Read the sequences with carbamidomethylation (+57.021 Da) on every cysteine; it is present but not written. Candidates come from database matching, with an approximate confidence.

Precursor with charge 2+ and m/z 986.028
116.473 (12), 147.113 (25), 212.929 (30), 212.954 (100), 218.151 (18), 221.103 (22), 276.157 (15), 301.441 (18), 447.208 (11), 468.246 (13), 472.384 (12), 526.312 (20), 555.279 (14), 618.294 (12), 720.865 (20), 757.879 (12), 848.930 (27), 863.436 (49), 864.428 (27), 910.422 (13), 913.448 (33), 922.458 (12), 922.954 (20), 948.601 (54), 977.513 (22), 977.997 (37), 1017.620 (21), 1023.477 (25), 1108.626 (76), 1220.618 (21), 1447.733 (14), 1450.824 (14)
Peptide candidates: {"AGLQRPLLVCPPNSSYAK": 0.90}
Mods: only the fixed ones; Formula: C87H143N25O25S; Calculated mass: 1970.0408 Da; Intensity explained: 36%; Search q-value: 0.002; Source protein: Uncharacterized protein LOC767682 (sb:cb283, Q08CQ0); Protein positions: 102-119; Measured neutral mass: 1970.041 Da
Ions assigned: 1108.626 (b10), 948.601 (b9), 863.436 (y8), 147.113 (y1), 977.513 (precursor-NH3^2+), 526.312 (b5), 218.151 (y2), 555.279 (y5), 468.246 (y4)

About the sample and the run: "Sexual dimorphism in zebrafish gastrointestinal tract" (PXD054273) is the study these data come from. The specimen is from Danio rerio. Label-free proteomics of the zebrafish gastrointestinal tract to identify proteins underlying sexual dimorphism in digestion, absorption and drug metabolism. Proteins were proteolysed with trypsin. The peptide ions were fragmented by HCD; the mass spectrometer was Q Exactive HF.